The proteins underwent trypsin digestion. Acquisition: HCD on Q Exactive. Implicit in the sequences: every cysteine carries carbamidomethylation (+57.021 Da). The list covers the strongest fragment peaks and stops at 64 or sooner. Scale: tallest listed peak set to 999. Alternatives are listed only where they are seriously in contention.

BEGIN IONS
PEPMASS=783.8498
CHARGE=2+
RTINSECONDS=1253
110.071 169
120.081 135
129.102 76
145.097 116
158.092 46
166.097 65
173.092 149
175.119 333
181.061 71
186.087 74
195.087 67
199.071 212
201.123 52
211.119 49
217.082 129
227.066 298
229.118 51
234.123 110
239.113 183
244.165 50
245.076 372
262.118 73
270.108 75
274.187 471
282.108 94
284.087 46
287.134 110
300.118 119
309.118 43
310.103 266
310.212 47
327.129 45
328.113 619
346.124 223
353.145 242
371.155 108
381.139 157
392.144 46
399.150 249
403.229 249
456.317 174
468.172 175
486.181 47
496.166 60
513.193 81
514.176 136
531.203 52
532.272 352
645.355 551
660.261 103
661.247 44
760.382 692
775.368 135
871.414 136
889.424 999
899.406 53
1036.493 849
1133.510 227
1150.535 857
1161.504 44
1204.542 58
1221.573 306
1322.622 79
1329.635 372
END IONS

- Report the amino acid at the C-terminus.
  It is arginine (R).

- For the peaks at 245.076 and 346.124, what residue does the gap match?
  With a residue mass of 101.048, threonine (T) matches the gap of 101.048.

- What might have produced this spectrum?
  EDTANFEDIEEVR - 0.99

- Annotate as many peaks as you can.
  [(889.424, "y7"), (1150.535, "y9"), (1036.493, "y8"), (760.382, "y6"), (328.113, "b3-H2O"), (645.355, "y5"), (274.187, "y2"), (245.076, "b2"), (532.272, "y4"), (175.119, "y1"), (1221.573, "y10"), (227.066, "b2-H2O"), (399.150, "b4-H2O"), (403.229, "y3"), (1133.510, "y9-NH3"), (346.124, "b3"), (173.092, "int(TA)"), (871.414, "y7-H2O"), (514.176, "b5-NH3"), (120.081, "imm F"), (217.082, "a2"), (145.097, "int(TA-CO)"), (234.123, "int(NF-CO)"), (287.134, "int(TAN)"), (660.261, "b6-H2O"), (513.193, "b5-H2O"), (1322.622, "y11"), (186.087, "int(AN)"), (262.118, "int(NF)"), (1204.542, "y10-NH3"), (201.123, "int(DI-CO)"), (531.203, "b5"), (229.118, "int(DI)"), (158.092, "y1-NH3"), (392.144, "int(FED)"), (661.247, "b6-NH3")]

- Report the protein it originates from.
  CobW/HypB/UreG nucleotide-binding domain-containing protein (COPRO5265_1089, B5Y9F3, Coprothermobacter proteolyticus), residues 270 to 282.

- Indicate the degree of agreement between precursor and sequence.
  Referenced to the computed m/z of 783.8495, the error is +0.3 ppm.

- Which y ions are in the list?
  y1, y2, y3, y4, y5, y6, y7, y8, y9, y10 and y11.

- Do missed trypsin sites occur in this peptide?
  Zero.